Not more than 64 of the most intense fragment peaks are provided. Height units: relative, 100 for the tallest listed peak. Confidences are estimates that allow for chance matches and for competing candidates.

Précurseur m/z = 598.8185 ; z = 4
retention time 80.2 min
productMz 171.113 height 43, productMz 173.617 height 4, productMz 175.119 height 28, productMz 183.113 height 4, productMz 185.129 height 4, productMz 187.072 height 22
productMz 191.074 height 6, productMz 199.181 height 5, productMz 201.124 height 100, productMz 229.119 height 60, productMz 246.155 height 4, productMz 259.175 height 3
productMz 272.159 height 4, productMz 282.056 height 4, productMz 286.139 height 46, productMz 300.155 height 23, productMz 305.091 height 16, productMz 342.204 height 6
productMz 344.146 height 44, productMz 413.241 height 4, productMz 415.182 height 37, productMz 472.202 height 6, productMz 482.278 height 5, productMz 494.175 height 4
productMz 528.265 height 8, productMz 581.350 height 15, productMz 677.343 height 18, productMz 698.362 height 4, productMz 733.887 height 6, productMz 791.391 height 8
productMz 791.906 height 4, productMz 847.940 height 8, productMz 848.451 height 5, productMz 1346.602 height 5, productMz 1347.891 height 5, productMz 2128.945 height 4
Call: GIDLDALLDLGSDELRDVVHAR
Estimated probability: 0.90
Alternatives: -
Formula: C102H170N30O36
Backbone bonds with an ion: 10 of 21
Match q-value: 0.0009
Source protein: 40S ribosomal protein S15 (SMACR_00248, A0A8S9A7A4)
Species: Sordaria macrospora
Labelled peaks:
  286.139 b(3)
  344.146 int. DLD
  171.113 b(2)
  415.182 int. DLDA
  175.119 y(1)
  300.155 int. LDA
  677.343 y(12)^2
  581.350 y(5)
  847.940 y(15)^2
  791.391 y(14)^2
  733.887 y(13)^2
  482.278 y(4)
  698.362 b(7)
  246.155 y(2)

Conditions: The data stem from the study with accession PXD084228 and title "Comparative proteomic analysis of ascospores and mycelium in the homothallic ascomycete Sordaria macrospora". The biological source of the sample is Sordaria macrospora. enzyme=trypsin. Precursors were fragmented using HCD; instrument: Q Exactive HF.